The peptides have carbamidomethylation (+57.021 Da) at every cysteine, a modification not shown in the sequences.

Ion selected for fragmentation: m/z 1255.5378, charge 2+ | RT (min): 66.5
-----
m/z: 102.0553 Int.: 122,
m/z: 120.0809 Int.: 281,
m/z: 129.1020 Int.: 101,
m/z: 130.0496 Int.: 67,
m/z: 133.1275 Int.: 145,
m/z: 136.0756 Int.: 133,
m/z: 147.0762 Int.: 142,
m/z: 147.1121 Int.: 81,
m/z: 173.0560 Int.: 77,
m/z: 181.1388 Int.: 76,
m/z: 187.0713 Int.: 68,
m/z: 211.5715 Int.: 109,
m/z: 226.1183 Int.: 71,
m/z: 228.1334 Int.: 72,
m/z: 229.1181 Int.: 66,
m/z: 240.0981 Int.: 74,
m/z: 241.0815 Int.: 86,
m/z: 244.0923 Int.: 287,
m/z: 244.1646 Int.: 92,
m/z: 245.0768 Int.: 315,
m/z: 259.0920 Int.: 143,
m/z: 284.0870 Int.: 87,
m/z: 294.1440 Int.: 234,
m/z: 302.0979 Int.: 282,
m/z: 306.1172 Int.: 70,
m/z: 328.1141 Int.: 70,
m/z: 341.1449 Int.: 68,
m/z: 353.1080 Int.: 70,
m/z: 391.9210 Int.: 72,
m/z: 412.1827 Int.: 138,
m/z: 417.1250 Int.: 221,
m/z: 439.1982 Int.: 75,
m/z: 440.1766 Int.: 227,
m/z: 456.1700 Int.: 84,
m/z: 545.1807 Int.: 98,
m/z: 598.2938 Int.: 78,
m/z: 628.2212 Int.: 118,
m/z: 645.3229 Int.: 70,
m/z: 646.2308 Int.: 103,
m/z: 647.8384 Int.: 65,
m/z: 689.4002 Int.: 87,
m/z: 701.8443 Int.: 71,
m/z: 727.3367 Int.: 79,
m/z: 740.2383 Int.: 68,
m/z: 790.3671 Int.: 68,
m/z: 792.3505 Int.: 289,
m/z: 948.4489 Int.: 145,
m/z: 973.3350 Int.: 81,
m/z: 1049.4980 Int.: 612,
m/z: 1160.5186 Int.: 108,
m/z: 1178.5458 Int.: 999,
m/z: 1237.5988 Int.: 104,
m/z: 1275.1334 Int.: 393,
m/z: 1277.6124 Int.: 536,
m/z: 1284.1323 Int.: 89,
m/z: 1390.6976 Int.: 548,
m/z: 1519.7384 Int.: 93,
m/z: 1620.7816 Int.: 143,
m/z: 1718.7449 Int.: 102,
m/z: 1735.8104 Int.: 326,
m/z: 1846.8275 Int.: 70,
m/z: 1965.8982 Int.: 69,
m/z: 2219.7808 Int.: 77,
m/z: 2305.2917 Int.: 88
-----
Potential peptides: {"DGEDQTQ[+0.9840]DTELVETRPAGDGTFQ": 0.98}
Monoisotopic mass: 2509.0729 Da | Precursor mass error: -4.7 ppm | Share of listed intensity explained: 67% | Cleavages seen: 16 of 22
Annotated peaks:
* 102.0553 = imm E
* 120.0809 = imm F
* 130.0496 = y1-NH3
* 147.0762 = y1
* 173.0560 = b2
* 187.0713 = internal-GE
* 226.1183 = internal-PAG
* 229.1181 = internal-VE
* 244.0923 = internal-DQ
* 245.0768 = internal-ED
* 284.0870 = b3-H2O
* 294.1440 = y2
* 302.0979 = b3
* 341.1449 = internal-PAGD
* 417.1250 = b4
* 545.1807 = b5
* 628.2212 = b6-H2O
* 646.2308 = b6
* 792.3505 = y8
* 948.4489 = y9
* 973.3350 = b9-H2O
* 1049.4980 = y10
* 1178.5458 = y11
* 1277.6124 = y12
* 1390.6976 = y13
* 1519.7384 = y14
* 1620.7816 = y15
* 1718.7449 = b15
* 1735.8104 = y16
* 1846.8275 = y17-H2O
* 1965.8982 = y18

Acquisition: This one is from Homo sapiens. Conditions of this sample: material: T lymphocyte nuclei; extract: TiO2 phosphopeptide enrichment; silac mix: resting vs IL-2 stimulated 5 min. Peptide fragmentation: HCD.